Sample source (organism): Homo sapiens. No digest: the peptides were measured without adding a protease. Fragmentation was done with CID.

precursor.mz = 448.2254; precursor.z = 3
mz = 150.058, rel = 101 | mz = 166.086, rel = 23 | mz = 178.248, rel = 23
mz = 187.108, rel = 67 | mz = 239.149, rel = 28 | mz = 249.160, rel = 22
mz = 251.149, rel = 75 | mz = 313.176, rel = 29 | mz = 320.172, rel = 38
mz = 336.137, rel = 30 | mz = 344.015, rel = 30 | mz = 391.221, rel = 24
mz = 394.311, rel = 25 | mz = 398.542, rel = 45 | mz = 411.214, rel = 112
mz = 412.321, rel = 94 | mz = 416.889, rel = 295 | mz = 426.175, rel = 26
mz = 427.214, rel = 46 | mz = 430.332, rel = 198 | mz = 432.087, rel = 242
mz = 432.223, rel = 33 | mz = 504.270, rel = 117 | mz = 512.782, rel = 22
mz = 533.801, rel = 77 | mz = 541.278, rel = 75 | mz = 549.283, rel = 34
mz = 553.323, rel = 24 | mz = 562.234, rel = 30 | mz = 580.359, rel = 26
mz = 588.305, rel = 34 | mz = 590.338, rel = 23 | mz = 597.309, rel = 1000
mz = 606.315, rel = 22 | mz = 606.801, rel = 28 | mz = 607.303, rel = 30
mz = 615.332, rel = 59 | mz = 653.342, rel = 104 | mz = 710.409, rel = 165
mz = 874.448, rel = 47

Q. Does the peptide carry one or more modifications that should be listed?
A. Nope.

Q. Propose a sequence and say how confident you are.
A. YRYGIKPEWM (firm)

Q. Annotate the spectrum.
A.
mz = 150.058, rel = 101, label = y1 | mz = 166.086, rel = 23, label = ? | mz = 178.248, rel = 23, label = ?
mz = 187.108, rel = 67, label = ? | mz = 239.149, rel = 28, label = ? | mz = 249.160, rel = 22, label = ?
mz = 251.149, rel = 75, label = ? | mz = 313.176, rel = 29, label = ? | mz = 320.172, rel = 38, label = b2
mz = 336.137, rel = 30, label = y2 | mz = 344.015, rel = 30, label = ? | mz = 391.221, rel = 24, label = b6^2+
mz = 394.311, rel = 25, label = ? | mz = 398.542, rel = 45, label = ? | mz = 411.214, rel = 112, label = ?
mz = 412.321, rel = 94, label = ? | mz = 416.889, rel = 295, label = ? | mz = 426.175, rel = 26, label = ?
mz = 427.214, rel = 46, label = ? | mz = 430.332, rel = 198, label = ? | mz = 432.087, rel = 242, label = ?
mz = 432.223, rel = 33, label = ? | mz = 504.270, rel = 117, label = b8^2+ | mz = 512.782, rel = 22, label = ?
mz = 533.801, rel = 77, label = ? | mz = 541.278, rel = 75, label = int KPEW | mz = 549.283, rel = 34, label = ?
mz = 553.323, rel = 24, label = ? | mz = 562.234, rel = 30, label = y4 | mz = 580.359, rel = 26, label = ?
mz = 588.305, rel = 34, label = b9-H2O^2+ | mz = 590.338, rel = 23, label = ? | mz = 597.309, rel = 1000, label = b9^2+
mz = 606.315, rel = 22, label = ? | mz = 606.801, rel = 28, label = ? | mz = 607.303, rel = 30, label = ?
mz = 615.332, rel = 59, label = ? | mz = 653.342, rel = 104, label = b5 | mz = 710.409, rel = 165, label = ?
mz = 874.448, rel = 47, label = ?